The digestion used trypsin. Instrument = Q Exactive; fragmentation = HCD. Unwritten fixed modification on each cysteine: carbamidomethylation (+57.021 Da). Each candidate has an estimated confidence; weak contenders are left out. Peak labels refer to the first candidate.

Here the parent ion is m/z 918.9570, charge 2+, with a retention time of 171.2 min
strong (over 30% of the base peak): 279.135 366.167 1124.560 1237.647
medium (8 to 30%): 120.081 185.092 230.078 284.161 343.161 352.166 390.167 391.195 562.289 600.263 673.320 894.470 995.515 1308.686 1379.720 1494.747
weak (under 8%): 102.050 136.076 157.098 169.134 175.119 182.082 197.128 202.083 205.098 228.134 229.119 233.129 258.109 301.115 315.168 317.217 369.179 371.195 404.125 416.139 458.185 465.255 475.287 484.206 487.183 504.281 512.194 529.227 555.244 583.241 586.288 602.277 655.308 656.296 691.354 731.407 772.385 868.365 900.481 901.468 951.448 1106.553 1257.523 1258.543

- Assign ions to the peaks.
  * 136.076 = Imm-Y
* 175.119 = y1
* 202.083 = a2
* 228.134 = int(NL)
* 229.119 = int(DI)
* 230.078 = b2
* 258.109 = int(DAA)
* 315.168 = a3
* 343.161 = b3
* 371.195 = int(IDAA)
* 391.195 = y3
* 458.185 = b4
* 504.281 = y4
* 512.194 = b5-NH3
* 529.227 = b5
* 583.241 = b6-NH3
* 600.263 = b6
* 731.407 = y6
* 894.470 = y7
* 995.515 = y8
* 1106.553 = y9-H2O
* 1124.560 = y9
* 1237.647 = y10
* 1308.686 = y11
* 1379.720 = y12
* 1494.747 = y13

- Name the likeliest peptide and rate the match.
  NDIDAAIETYNLLSER (confidence 90%)

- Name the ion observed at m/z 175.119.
  m/z 175.119 represents y1, namely the last residue (R), charge 1+.